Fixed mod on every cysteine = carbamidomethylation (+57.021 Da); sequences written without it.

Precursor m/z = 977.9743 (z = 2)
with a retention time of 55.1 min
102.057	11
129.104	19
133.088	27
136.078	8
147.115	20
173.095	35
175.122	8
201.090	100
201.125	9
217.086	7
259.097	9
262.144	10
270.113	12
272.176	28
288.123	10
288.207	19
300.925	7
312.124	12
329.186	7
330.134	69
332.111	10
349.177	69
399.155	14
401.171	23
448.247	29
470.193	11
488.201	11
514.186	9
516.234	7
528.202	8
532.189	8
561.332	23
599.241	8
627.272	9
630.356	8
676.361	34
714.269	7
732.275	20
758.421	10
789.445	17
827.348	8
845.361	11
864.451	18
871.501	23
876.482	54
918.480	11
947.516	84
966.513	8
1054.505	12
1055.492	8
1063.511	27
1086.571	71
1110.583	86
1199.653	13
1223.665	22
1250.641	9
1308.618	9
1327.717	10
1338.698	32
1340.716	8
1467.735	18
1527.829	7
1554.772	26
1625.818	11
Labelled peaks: Imm-E at 102.06; y1-H2O+ at 129.10; Imm-Y at 136.08; y1+ at 147.12; a2+ at 173.10; b2+ at 201.09; internal SI at 201.13; internal SE at 217.09; internal EE at 259.10; y2+ at 262.14; internal EAS-H2O at 270.11; internal EAS at 288.12; b3-H2O+ at 312.12; b3+ at 330.13; internal SED at 332.11; y3+ at 349.18; b4+ at 401.17; y4+ at 448.25; b5-H2O+ at 470.19; b5+ at 488.20; y5+ at 561.33; b6-H2O+ at 599.24; y6+ at 676.36; b7-H2O+ at 714.27; b7+ at 732.28; y7+ at 789.45; b8-H2O+ at 827.35; b8+ at 845.36; y8+ at 876.48; y9+ at 947.52; y10+ at 1110.58; y11+ at 1223.67; y12+ at 1338.70; y13+ at 1467.74; y14+ at 1554.77; y15+ at 1625.82
Proposed peptide: AEEASEDLYASIDLVSDK [0.99]
Theoretical neutral mass: 1953.9055 Da
Mass error: +14.6 ppm
Backbone bonds with an ion: 16 of 17
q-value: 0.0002
From protein: Ribosome hibernation promoting factor (raiA, A0A1D2KJE2)
Location: 67-84
Species: Brochothrix thermosphacta
Measured neutral mass: 1953.934 Da

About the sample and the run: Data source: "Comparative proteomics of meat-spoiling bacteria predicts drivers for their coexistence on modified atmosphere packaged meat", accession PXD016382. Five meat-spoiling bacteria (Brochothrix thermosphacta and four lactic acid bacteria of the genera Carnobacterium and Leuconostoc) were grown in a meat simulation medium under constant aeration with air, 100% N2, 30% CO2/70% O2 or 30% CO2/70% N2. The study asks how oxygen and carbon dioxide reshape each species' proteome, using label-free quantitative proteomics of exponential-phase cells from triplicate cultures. Sample details: material: bacterial cells; medium: meat simulation medium; time: exponential growth phase. Digest: trypsin. Fragmentation: HCD; instrument: Q Exactive HF-X.